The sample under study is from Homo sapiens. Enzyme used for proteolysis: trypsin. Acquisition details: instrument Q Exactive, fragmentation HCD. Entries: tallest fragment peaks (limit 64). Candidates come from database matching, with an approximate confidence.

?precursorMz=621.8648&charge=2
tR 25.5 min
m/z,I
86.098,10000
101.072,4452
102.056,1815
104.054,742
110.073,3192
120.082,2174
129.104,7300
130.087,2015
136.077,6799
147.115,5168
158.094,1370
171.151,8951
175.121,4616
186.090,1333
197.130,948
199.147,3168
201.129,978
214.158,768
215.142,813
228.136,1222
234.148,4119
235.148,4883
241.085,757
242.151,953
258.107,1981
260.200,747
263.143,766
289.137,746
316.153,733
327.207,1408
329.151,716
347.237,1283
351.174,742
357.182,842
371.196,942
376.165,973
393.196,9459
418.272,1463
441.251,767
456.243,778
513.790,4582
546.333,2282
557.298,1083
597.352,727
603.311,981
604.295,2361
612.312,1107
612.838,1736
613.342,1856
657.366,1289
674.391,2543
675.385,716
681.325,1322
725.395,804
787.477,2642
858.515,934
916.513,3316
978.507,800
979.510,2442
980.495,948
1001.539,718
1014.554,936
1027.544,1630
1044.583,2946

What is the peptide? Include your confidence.
1. VVQELQQAISK [99%]

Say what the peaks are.
Imm-L/I	86.098
Imm-Q	101.072
Imm-E	102.056
y1-H2O	129.104
y1-NH3	130.087
y1	147.115
a2	171.151
b2	199.147
int LQ-CO	214.158
int VQ	228.136
y2	234.148
int LQ	242.151
b3	327.207
y3	347.237
int VQE	357.182
int QEL	371.196
y4	418.272
int LQQA	441.251
y9-H2O(2+)	513.790
y5	546.333
y6-NH3	657.366
y6	674.391
y7	787.477
y8	916.513
y9-NH3	1027.544
y9	1044.583

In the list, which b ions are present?
b2 and b3.

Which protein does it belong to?
Elongation factor 1-delta (EEF1D, P29692), residues 97 to 107.

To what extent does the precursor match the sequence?
Since the calculated m/z is 621.8563, the error works out to +13.7 ppm.

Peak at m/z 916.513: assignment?
The ion y8 accounts for m/z 916.513: the last 8 residues (ELQQAISK), charge 1+.